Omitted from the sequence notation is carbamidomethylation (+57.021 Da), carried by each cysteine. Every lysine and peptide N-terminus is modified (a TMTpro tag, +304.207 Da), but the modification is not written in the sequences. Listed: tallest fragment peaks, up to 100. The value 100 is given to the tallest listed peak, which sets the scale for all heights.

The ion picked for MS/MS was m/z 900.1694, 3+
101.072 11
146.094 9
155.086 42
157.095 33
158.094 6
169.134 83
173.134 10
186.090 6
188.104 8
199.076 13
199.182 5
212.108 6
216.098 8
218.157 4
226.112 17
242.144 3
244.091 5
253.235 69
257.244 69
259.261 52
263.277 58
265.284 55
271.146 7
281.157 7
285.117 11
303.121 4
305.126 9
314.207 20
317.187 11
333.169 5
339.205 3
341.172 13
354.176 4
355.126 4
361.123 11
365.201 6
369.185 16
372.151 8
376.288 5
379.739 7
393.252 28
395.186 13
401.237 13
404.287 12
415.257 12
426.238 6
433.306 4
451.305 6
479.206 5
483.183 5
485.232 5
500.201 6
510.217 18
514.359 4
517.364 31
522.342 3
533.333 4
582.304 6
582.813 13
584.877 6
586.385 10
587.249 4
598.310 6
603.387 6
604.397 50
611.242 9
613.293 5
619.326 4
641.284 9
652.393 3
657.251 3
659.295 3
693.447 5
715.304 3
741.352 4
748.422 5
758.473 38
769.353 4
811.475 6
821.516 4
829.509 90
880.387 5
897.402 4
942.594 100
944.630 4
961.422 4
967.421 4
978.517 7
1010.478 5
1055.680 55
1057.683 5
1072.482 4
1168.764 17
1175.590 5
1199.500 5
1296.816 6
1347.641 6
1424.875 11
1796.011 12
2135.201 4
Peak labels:
| m/z | ion |
|---|---|
| 314.21 | y3 +PVV |
| 401.24 | y4 +S |
| 404.29 | b1 +V |
| 517.36 | b2 +I |
| 604.40 | b3 +S |
| 758.47 | b5 +PG |
| 829.51 | b6 +A |
| 942.59 | b7 +L |
| 1055.68 | b8 +L |
| 1168.76 | b9 +L |
| 1296.82 | b10 +Q |
| 1424.88 | b11 +Q |
| 1796.01 | b14 +DQQ |
| 598.31 | y6-H2O |
| 586.39 | b3-H2O |
| 376.29 | a1 |
| 339.21 | internal PGAL |
| 372.15 | internal QQD |
| 485.23 | internal LQQD |
| 101.07 | Imm-Q |
Candidates:
- VISPGALLLQQDQQSSLSQSPVV - 0.99
Modifications: only the fixed ones
Elemental formula: C112[13C]7H201N29[15N]2O39
Mass error: -0.4 ppm
Intensity explained: 34%
Bonds covered: 13 of 22
Protein: Mitotic checkpoint serine/threonine-protein kinase BUB1 beta (LOC100754771, A0A9J7G969)
Protein positions: 1043-1065

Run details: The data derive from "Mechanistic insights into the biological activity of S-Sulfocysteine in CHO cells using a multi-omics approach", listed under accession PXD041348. Organism of origin: Cricetulus griseus. Sample conditions: run type: fraction series; strain: CHO-K1 GS; material: cells; extract: tryptic peptides, high pH reversed-phase fraction; fraction: fraction 3. Enzyme: trypsin. Measurements were performed with timsTOF Pro as the instrument.